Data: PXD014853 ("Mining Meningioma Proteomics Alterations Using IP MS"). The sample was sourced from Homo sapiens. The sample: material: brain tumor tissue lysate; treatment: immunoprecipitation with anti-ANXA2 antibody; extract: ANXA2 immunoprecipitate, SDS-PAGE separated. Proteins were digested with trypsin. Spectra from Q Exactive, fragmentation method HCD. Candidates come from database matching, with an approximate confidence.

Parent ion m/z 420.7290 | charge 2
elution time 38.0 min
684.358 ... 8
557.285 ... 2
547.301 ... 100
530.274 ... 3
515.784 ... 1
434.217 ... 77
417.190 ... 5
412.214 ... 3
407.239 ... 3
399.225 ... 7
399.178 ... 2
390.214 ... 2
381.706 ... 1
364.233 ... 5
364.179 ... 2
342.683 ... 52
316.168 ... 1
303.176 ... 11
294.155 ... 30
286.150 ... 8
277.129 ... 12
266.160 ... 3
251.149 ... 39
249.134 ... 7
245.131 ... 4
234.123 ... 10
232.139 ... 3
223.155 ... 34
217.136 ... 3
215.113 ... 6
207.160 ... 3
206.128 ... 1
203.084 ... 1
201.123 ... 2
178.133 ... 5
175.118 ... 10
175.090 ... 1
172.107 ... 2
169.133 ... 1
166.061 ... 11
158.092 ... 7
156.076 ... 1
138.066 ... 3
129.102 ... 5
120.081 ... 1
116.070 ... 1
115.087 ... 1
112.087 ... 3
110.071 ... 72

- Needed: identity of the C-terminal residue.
  R, that is, arginine.

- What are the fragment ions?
  175.118,y1 +R
232.139,y2 +G
303.176,y3 +A
434.217,y4 +M
547.301,y5 +I
684.358,y6 +H
342.683,y6++
294.155,b2 +(+43.01)-LH
407.239,b3 +I
158.092,y1-NH3
215.113,y2-NH3
286.150,y3-NH3
417.190,y4-NH3
530.274,y5-NH3
129.102,a1
266.160,a2
412.214,p-NH3++
175.090,int(MA-CO)
203.084,int(MA)
217.136,int(IM-CO)
223.155,int(HI-CO)
245.131,int(IM)
251.149,int(HI)
316.168,int(IMA)
110.071,H immonium
112.087,R-NH3 immonium

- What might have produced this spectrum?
  (+43.01)-LHIMAGR [85%]